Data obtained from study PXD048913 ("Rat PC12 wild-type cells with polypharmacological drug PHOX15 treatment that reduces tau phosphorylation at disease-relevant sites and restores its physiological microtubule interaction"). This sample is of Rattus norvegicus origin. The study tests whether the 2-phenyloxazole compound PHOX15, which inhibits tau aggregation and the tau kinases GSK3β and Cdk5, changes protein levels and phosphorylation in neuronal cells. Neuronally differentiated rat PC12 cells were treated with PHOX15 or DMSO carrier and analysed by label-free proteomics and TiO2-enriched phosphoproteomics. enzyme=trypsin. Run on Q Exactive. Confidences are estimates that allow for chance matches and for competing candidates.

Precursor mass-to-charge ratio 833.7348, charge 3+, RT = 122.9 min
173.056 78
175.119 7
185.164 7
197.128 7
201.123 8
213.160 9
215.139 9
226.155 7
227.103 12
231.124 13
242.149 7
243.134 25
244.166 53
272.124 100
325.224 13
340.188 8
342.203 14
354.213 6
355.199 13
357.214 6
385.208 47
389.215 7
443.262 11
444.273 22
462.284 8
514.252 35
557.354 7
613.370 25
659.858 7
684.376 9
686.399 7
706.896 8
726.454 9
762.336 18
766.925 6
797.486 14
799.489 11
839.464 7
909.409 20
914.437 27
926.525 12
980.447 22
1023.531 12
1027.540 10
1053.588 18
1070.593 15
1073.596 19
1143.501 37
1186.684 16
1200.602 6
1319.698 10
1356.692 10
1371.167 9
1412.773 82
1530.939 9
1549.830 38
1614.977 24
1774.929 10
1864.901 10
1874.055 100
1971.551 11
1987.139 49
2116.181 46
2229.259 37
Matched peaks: 175.119 is y1 | 389.215 is y3 | 762.336 is y7 | 909.409 is y8 | 914.437 is b7 | 980.447 is y9 | 1027.540 is b8 | 1143.501 is y10 | 1356.692 is b11
Candidates:
- NTDRQWLIDTLYAFNSGDVDR (prob. 0.90)
PTMs: none
Molecular formula: C109H163N31O37
Theoretical neutral mass: 2498.1826 Da
Error: -0.0 ppm
Explained intensity: 12%
Protein: 26S proteasome non-ATPase regulatory subunit 13 (Psmd13, B0BN93)
Position in protein: 227-247
Stretches of unproven order: N1-L7, D9-L11, N15-D18, V19-D20